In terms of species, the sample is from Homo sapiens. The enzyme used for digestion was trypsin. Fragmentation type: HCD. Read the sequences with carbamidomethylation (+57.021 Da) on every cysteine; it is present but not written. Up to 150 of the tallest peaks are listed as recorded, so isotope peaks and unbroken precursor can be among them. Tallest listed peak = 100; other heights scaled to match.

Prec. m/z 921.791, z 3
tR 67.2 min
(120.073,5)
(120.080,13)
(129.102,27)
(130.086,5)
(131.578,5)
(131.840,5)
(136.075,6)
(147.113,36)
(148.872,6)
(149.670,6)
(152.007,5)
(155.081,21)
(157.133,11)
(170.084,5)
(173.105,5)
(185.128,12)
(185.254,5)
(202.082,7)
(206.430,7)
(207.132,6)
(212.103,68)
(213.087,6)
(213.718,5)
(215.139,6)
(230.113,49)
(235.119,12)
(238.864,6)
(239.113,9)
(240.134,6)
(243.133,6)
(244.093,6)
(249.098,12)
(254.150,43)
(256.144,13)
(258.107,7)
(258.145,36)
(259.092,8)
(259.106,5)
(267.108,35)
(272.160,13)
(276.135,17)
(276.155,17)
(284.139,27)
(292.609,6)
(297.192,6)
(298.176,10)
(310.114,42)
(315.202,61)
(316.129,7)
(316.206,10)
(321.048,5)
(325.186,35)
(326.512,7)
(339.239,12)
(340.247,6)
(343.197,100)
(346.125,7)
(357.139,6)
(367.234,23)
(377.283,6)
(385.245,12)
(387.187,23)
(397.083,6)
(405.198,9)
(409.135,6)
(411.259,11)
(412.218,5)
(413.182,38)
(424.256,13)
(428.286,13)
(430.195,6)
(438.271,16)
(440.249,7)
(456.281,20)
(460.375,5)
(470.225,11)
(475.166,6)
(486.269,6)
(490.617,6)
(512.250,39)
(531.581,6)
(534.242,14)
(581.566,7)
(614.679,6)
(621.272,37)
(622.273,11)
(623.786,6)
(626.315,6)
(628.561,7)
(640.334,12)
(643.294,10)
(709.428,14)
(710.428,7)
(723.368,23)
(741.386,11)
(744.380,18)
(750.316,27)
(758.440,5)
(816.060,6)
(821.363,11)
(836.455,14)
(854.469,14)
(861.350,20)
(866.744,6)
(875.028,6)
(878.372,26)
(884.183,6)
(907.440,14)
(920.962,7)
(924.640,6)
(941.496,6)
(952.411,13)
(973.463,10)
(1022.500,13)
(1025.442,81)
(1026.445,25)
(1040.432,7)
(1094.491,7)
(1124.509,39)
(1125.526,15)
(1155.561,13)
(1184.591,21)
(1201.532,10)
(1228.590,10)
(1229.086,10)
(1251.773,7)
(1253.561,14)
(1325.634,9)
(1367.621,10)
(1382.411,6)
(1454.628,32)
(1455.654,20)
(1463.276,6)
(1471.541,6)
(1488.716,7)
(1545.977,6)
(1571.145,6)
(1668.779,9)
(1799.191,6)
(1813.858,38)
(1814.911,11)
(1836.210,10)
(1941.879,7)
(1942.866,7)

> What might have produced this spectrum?
ASAILPGVLGSETLSNEVFQESEEEK [99%]

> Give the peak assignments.
y1 (147.113); y2 (276.155); y3 (405.198); y4 (534.242); y5 (621.272); y6 (750.316); y7 (878.372); y8 (1025.442); y9 (1124.509); y10 (1253.561); y12 (1454.628); b3 (230.113); b4 (343.197); b5 (456.281); b8 (709.428); y1-H2O (129.102); y1-NH3 (130.086); y2-H2O (258.145); y3-H2O (387.187); y7-NH3 (861.350); b3-H2O (212.103); b4-H2O (325.186); b5-H2O (438.271); a4 (315.202); a5 (428.286); PG internal (155.081); AI-CO internal (157.133); AI internal (185.128); SN internal (202.082); TL internal (215.139); NE internal (244.093); PGV internal (254.150); QE internal (258.107); EE internal (259.092); SAI internal (272.160); FQ internal (276.135); ESE internal (346.125); LPGV internal (367.234); SAIL internal (385.245); PGVLG internal (424.256); SNEV internal (430.195); ESEE internal (475.166); immonium F (120.080); a4 M+1 (316.206); y5 M+1 (622.273); b8 M+1 (710.428); y8 M+1 (1026.445)

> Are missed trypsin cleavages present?
Zero missed sites.

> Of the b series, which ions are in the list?
b3, b4, b5 and b8.

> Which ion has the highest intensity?
m/z 343.197 = b4; the first 4 residues (ASAI), charge 1+.

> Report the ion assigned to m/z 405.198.
m/z 405.198 corresponds to y3, i.e. the last 3 residues (EEK), charge 1+.